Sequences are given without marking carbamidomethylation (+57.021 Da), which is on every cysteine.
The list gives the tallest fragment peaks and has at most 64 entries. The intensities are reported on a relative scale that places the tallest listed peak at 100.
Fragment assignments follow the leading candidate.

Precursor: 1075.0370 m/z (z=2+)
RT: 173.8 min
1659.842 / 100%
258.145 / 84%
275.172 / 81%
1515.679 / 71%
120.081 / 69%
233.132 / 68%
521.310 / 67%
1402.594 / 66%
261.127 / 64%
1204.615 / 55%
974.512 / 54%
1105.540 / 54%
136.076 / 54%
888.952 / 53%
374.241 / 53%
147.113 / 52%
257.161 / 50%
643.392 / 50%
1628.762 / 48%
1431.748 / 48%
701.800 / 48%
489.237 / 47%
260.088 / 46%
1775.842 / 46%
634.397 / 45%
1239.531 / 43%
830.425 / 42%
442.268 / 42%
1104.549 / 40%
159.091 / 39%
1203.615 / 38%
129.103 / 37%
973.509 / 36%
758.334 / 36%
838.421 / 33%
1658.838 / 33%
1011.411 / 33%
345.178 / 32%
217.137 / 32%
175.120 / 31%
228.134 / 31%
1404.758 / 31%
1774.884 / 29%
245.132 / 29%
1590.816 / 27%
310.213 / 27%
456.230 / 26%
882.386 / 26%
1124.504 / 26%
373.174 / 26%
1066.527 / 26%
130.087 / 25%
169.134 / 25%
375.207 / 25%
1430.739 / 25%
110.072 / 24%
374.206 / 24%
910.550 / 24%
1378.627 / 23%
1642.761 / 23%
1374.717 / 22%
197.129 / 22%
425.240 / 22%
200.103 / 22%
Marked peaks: 147.113 is y(1) +K | 275.172 is y(2) +Q | 374.241 is y(3) +V | 521.310 is y(4) +F | 634.397 is y(5) +L | 910.550 is y(7) +YI | 1404.758 is y(11) | 1590.816 is y(13) +GE | 888.952 is y(14)^2 +W | 260.088 is b(3) +SDG | 373.174 is b(4) +I | 1011.411 is b(9) | 1124.504 is b(10) +I | 1239.531 is b(11) +D | 1402.594 is b(12) +Y | 701.800 is b(12)^2 | 1515.679 is b(13) +I | 1628.762 is b(14) +L | 1775.842 is b(15) +F | 129.103 is y(1)-18 | 130.087 is y(1)-17 | 257.161 is y(2)-18 | 258.145 is y(2)-17 | 345.178 is a(4) | 1066.527 is parent-17^2 | 228.134 is VQ internal | 110.072 is immonium H | 120.081 is immonium F | 136.076 is immonium Y | 159.091 is immonium W
Possible peptides: {"SDGIWGEHEIDYILFVQK": 0.99}
Mods: none
Theoretical neutral mass: 2148.0528 Da
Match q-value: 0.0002
Protein match: isopentenyl-diphosphate Delta-isomerase (IDI2, A0A8V0XM86)
Organism: Gallus gallus
Order not fixed by the main ion series: S1-G3, G6-E7, H8-E9

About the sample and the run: Conditions of this sample: organism: Gallus gallus; fraction: high-pH fraction 7. The sample was digested using trypsin. Spectra were recorded on Q Exactive using HCD fragmentation.